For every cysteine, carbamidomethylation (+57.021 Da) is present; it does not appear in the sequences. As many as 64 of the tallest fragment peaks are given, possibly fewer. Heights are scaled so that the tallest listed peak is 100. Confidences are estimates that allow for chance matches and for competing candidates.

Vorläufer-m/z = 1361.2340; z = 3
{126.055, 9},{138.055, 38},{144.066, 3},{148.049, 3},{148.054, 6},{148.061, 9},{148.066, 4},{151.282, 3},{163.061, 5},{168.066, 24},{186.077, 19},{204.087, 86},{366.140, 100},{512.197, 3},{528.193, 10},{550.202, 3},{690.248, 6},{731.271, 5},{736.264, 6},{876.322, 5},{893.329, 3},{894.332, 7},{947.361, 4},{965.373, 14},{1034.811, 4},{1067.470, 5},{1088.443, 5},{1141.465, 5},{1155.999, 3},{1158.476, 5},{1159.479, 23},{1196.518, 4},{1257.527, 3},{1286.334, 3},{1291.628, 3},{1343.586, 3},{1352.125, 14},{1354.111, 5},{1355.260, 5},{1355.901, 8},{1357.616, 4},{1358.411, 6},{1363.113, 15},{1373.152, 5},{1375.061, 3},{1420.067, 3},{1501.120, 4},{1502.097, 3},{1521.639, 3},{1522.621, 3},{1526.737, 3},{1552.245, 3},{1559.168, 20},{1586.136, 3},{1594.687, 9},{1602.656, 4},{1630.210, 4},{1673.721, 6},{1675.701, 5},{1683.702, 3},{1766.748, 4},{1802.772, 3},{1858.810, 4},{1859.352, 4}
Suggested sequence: SMMEAGESAAPASILEDDNEEEIESADQ(+0.98)EEEAHPEYK
Estimated confidence: 0.25
Competing matches: SMMEAGESAAPASILEDDN(+0.98)EEEIESADQEEEAHPEYK (confidence 0.20)
Observed mass: 4080.680 Da
Labelled peaks for the first candidate: 1375.061 -> y23 2+ | 1559.168 -> y27 2+ | 1594.687 -> y28 2+ | 1630.210 -> y29 2+ | 1673.721 -> y30 2+ | 1766.748 -> y32 2+ | 550.202 -> b5 | 736.264 -> b7 | 894.332 -> b9 | 965.373 -> b10 | 876.322 -> b9-H2O | 947.361 -> b10-H2O

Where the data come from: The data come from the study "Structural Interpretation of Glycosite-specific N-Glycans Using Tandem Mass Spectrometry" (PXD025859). Conditions of this sample: organism: Mus musculus; material: brain; treatment: sialidase. Proteins were cut into peptides with trypsin. Instrument and fragmentation method: Orbitrap Fusion Lumos, HCD.